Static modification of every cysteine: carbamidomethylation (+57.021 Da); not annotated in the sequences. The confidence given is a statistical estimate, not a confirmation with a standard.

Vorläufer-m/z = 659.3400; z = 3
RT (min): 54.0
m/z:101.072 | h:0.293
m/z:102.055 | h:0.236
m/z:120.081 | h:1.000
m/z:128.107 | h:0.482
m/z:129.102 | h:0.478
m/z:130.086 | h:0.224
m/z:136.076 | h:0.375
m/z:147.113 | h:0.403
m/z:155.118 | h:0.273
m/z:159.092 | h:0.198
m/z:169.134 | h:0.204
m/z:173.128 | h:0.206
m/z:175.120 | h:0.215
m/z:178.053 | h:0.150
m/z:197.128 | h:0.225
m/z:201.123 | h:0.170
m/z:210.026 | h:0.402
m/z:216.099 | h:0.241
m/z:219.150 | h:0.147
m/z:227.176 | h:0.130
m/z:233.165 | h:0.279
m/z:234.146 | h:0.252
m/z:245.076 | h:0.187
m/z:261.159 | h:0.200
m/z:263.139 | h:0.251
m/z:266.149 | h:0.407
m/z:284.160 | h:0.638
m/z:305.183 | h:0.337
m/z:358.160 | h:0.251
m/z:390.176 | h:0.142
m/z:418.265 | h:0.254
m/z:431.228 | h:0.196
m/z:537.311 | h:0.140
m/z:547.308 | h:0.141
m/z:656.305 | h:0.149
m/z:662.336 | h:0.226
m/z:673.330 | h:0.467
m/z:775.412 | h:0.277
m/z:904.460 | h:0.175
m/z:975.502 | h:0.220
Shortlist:
1. (+42.01)-LQFNQLSQAELDELASK | confident, 99%
Precursor error: +4.2 ppm; Share of listed intensity explained: 70%; Taxon: Homo sapiens; Stretches of unproven order: L1-Q2, N4-Q5, L6-Q8
Peak identities:
m/z:101.072 | h:0.293 | id:imm Q
m/z:102.055 | h:0.236 | id:imm E
m/z:120.081 | h:1.000 | id:imm F
m/z:128.107 | h:0.482 | id:a1+
m/z:129.102 | h:0.478 | id:y1-H2O+
m/z:130.086 | h:0.224 | id:y1-NH3+
m/z:136.076 | h:0.375 | id:unassigned
m/z:147.113 | h:0.403 | id:y1+
m/z:155.118 | h:0.273 | id:unassigned
m/z:159.092 | h:0.198 | id:unassigned
m/z:169.134 | h:0.204 | id:unassigned
m/z:173.128 | h:0.206 | id:unassigned
m/z:175.120 | h:0.215 | id:unassigned
m/z:178.053 | h:0.150 | id:unassigned
m/z:197.128 | h:0.225 | id:unassigned
m/z:201.123 | h:0.170 | id:y4-NH3++
m/z:210.026 | h:0.402 | id:unassigned
m/z:216.099 | h:0.241 | id:int SQ
m/z:219.150 | h:0.147 | id:unassigned
m/z:227.176 | h:0.130 | id:unassigned
m/z:233.165 | h:0.279 | id:unassigned
m/z:234.146 | h:0.252 | id:y2+
m/z:245.076 | h:0.187 | id:int DE
m/z:261.159 | h:0.200 | id:unassigned
m/z:263.139 | h:0.251 | id:unassigned
m/z:266.149 | h:0.407 | id:b2-H2O+
m/z:284.160 | h:0.638 | id:b2+
m/z:305.183 | h:0.337 | id:y3+
m/z:358.160 | h:0.251 | id:int ELD
m/z:390.176 | h:0.142 | id:int QFN
m/z:418.265 | h:0.254 | id:y4+
m/z:431.228 | h:0.196 | id:b3+
m/z:537.311 | h:0.140 | id:unassigned
m/z:547.308 | h:0.141 | id:y5+
m/z:656.305 | h:0.149 | id:b5-NH3+
m/z:662.336 | h:0.226 | id:y6+
m/z:673.330 | h:0.467 | id:b5+
m/z:775.412 | h:0.277 | id:y7+
m/z:904.460 | h:0.175 | id:y8+
m/z:975.502 | h:0.220 | id:y9+

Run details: In terms of species, the sample is from Homo sapiens. Conditions of this sample: material: ejaculated spermatozoa. Proteins were proteolysed with trypsin. Fragmentation type: HCD.